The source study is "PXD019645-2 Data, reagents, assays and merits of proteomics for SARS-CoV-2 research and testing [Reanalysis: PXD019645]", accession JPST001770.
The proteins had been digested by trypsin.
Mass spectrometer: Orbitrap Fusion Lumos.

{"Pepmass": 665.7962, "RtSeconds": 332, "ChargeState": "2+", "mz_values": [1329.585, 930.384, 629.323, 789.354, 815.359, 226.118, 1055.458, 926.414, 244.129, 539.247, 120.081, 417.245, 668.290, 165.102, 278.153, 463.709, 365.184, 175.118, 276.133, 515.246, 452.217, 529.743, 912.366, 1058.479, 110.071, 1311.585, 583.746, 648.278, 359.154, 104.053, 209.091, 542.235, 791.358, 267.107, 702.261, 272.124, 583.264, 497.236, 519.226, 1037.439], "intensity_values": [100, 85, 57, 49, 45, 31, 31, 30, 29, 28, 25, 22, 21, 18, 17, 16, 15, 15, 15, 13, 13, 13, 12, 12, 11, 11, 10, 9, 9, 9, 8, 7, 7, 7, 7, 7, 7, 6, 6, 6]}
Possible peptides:
1. FQEHC(cam)PDLER	0.99
Calculated mass: 1329.5772 Da | Error: +0.5 ppm | Backbone bonds with an ion: 6 of 9 | Neutral mass: 1329.578 Da
Peak annotations:
110.071 H immonium
120.081 F immonium
175.118 y1
276.133 b2
417.245 y3
463.709 y7^2
515.246 y4-17
519.226 y8-18^2
542.235 b4
583.746 y9-17^2
629.323 y5
702.261 b5
789.354 y6
926.414 y7
1037.439 y8-18
1055.458 y8